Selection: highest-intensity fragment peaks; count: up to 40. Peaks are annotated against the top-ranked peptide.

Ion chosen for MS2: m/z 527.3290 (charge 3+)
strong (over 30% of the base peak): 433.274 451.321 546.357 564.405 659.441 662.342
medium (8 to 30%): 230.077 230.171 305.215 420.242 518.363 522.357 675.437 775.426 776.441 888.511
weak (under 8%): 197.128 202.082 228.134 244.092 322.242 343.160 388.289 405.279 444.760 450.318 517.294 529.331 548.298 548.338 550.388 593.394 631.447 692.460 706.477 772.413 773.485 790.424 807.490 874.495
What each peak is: 202.082 is int(ND-CO) | 228.134 is int(LN) | 230.077 is int(ND) | 244.092 is int(DQ) | 305.215 is whole tag | 343.160 is int(LND) | 405.279 is a1 | 433.274 is b1 | 451.321 is y1 | 518.363 is a2 | 529.331 is b2-NH3 | 546.357 is b2 | 564.405 is y2 | 631.447 is a3 | 659.441 is b3 | 675.437 is y3-NH3 | 692.460 is y3 | 773.485 is b4 | 807.490 is y4 | 888.511 is b5
Ranked matches:
  [+304.2071]-QILNDQLK[+304.2071] [99%]
Modifications: a TMTpro tag on the N-terminus and a TMTpro tag on K8
Formula: C58[13C]14H124N14[15N]4O20
Precursor mass error: +3.9 ppm
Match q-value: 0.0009
Source protein: Intersectin-1 (ITSN1, Q15811)
Location: 546-553
Observed mass: 1578.965 Da

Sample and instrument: The sample originates from Homo sapiens. The sample: material: cells. Protease: trypsin. The spectra were recorded with HCD fragmentation.